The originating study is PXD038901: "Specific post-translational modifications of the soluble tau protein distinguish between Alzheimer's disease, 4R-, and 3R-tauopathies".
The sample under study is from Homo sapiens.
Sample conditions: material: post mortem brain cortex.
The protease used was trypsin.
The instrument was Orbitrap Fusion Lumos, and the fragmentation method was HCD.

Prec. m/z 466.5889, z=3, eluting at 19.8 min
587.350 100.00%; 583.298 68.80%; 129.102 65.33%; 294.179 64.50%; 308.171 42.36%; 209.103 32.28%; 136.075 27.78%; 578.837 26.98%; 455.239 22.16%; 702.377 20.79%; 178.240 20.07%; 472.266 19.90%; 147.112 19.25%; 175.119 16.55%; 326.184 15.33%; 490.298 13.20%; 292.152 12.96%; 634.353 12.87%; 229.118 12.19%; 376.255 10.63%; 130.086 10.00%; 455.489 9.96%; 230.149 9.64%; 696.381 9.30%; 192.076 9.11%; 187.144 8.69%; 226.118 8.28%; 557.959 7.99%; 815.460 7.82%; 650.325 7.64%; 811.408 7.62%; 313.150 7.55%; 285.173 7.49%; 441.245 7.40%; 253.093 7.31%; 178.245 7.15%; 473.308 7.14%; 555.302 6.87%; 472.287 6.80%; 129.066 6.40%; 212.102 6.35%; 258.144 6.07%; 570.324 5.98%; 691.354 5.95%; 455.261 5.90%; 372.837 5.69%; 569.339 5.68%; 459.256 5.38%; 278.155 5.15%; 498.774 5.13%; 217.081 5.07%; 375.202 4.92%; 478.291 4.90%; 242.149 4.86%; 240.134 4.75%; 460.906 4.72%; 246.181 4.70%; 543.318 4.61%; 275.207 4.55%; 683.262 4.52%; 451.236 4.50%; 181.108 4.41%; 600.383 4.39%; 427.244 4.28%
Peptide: AHVFQIDPNTKK - 0.99
Formula: C63H100N18O18
Error: -1.0 ppm
Intensity explained: 69%
Observed mass: 1396.745 Da
Peak annotations:
147.112 y1
275.207 y2
376.255 y3
490.298 y4
587.350 y5
294.179 y5 2+
702.377 y6
815.460 y7
472.266 y8 2+
209.103 b2
308.171 b3
455.239 b4
583.298 b5
292.152 b5 2+
696.381 b6
811.408 b7
129.102 y1-H2O
130.086 y1-NH3
472.287 y4-H2O
569.339 y5-H2O
570.324 y5-NH3
285.173 y5-H2O 2+
181.108 a2
427.244 a4
555.302 a5
212.102 int(PN)
229.118 int(ID)
230.149 int(TK)
242.149 int(QI)
313.150 int(PNT)
375.202 int(VFQ)
441.245 int(PNTK)